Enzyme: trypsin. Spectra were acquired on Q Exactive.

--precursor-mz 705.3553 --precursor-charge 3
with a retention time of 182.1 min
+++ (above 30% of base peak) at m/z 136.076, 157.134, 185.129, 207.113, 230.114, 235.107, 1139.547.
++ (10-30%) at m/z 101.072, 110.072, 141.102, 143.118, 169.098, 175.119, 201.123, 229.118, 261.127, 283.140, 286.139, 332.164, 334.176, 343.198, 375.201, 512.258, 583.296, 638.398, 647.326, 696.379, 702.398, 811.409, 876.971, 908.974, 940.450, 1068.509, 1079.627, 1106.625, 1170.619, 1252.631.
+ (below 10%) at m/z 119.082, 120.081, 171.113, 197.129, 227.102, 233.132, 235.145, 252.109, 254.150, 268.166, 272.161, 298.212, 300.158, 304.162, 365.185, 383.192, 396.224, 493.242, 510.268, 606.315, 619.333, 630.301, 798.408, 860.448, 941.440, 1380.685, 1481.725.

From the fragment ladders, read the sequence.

With m/z 705.3553 and charge 3+, the precursor has a neutral mass of 2113.044 Da.

y series from the C-terminal end, starting value H2O + H+ (19.018):
y1 175.119: +156.101 = R
y2 304.162: +129.043 = E
y3 375.201: +71.039 = A
y4 512.258: +137.057 = H
y5 583.296: +71.038 = A
y6 696.379: +113.083 = L/I
y7 811.409: +115.030 = D
y8 940.450: +129.041 = E
y9 1068.509: +128.059 = Q
y10 1139.547: +71.038 = A
y11 1252.631: +113.084 = L/I
y12 1380.685: +128.054 = Q
y13 1481.725: +101.040 = T
Beyond the last y ion, up to the whole peptide (MH+): 632.33 = a stretch that the mass alone does not identify

b ions, from the N-terminus, starting at a proton (1.007):
b2 235.107: +234.100 = possibly A + Y, or F + S, or H + P (order not shown)
b3 334.176: +99.069 = V

Joining the ladders at b 334.176 and y 1481.725: 299.16 = possibly L/I + W (order not shown)

These steps get as far as <234.100>V<299.16>TQLAQEDLAHAER, leaving the gaps open. Mass does not tell L from I, so L stands for either.

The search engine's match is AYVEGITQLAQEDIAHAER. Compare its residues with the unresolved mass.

Gap 234.100 -> AY (234.100)
Gap 299.16 -> EGI (299.148)
Whole peptide: calculated 2113.044 Da, measured 2113.044.

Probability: 0.99
Fragment ions: 101.072 (immonium Q), 110.072 (immonium H), 136.076 (immonium Y), 143.118 (internal-GI-CO), 157.134 (internal-LA-CO), 171.113 (internal-GI), 175.119 (y1), 185.129 (internal-LA), 201.123 (internal-VE-CO), 207.113 (a2), 229.118 (internal-VE), 230.114 (internal-TQ), 235.107 (b2), 254.150 (internal-GIT-H2O), 272.161 (internal-GIT), 286.139 (internal-VEG), 300.158 (internal-EGI), 304.162 (y2), 334.176 (b3), 343.198 (internal-ITQ), 375.201 (y3), 512.258 (y4), 583.296 (y5), 696.379 (y6), 811.409 (y7), 940.450 (y8), 1068.509 (y9), 1139.547 (y10), 1252.631 (y11), 1380.685 (y12), 1481.725 (y13)